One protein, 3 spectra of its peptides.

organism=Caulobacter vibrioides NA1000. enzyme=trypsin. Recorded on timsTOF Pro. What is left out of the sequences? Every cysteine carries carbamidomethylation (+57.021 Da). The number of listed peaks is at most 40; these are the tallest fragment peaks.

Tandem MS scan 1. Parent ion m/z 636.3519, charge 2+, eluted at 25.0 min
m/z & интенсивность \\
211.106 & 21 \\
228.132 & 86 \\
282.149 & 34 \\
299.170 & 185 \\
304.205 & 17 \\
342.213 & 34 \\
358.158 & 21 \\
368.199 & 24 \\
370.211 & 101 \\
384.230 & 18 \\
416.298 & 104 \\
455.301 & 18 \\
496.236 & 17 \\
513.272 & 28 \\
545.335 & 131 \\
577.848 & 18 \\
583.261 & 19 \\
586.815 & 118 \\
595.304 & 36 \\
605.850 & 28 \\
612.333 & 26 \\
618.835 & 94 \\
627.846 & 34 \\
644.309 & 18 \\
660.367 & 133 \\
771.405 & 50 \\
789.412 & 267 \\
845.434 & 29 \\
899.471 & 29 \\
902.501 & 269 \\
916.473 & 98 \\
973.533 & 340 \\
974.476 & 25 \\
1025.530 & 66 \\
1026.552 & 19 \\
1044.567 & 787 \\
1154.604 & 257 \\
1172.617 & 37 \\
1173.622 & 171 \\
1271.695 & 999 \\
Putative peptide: VQAALEDELRK
Assignment confidence: 0.99
Assigned peaks: {"b2-NH3": 211.106, "b2": 228.132, "b3-NH3": 282.149, "b3": 299.170, "a4": 342.213, "internal-LED": 358.158, "b4": 370.211, "y3": 416.298, "y4": 545.335, "y10(2+)": 586.815, "b6-NH3": 595.304, "b6": 612.333, "precursor-NH3(2+)": 627.846, "y5": 660.367, "y6-H2O": 771.405, "y6": 789.412, "y7": 902.501, "y8": 973.533, "y9-H2O": 1026.552, "y9": 1044.567, "y10-H2O": 1154.604, "y10": 1172.617, "precursor": 1271.695}

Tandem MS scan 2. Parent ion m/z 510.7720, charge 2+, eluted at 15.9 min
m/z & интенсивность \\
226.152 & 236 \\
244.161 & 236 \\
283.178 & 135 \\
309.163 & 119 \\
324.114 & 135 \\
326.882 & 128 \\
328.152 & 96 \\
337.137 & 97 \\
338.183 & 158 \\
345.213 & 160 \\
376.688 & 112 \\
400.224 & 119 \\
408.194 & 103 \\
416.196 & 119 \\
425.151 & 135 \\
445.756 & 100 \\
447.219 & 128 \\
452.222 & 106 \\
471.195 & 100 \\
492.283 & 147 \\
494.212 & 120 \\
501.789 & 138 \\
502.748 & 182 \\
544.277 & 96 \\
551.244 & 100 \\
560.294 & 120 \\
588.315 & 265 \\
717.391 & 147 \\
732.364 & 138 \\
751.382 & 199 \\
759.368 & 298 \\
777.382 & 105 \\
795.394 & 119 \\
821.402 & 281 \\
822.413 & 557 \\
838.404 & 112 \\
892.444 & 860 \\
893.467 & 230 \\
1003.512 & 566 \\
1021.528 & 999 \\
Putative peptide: KAAEEFTPK
Assignment confidence: 0.99
Assigned peaks: {"y2": 244.161, "y3": 345.213, "b4": 400.224, "y4": 492.283, "y6-H2O": 732.364, "b7-H2O": 759.368, "b7": 777.382, "y7": 821.402, "y8": 892.444}

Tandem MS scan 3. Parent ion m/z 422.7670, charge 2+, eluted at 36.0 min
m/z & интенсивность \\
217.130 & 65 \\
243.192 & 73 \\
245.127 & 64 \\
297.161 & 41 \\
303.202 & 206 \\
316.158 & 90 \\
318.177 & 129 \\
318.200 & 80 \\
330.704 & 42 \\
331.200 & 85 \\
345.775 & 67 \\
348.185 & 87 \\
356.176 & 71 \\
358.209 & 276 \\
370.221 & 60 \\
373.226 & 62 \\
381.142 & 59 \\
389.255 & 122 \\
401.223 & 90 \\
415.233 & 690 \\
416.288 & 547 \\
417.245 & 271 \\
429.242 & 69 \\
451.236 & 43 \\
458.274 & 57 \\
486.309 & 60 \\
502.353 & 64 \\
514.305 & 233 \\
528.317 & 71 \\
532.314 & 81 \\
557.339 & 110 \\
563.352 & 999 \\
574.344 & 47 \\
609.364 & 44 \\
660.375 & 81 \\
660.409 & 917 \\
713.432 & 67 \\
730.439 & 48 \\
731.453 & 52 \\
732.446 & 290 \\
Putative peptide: IAPFLGVK
Assignment confidence: 0.99
Assigned peaks: {"internal-PF": 245.127, "y3": 303.202, "y6(2+)": 330.704, "internal-PFLG": 415.233, "y4": 416.288, "b4": 429.242, "internal-PFLGV": 514.305, "y5": 563.352, "y6": 660.409, "y7": 731.453}

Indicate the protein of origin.
Probable peptidoglycan D,D-transpeptidase FtsI (ftsI, B8H0A0).

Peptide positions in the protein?
VQAALEDELRK (229-239), KAAEEFTPK (239-247), IAPFLGVK (561-568).

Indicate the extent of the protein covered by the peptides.
They cover 27 of 589 residues (5%).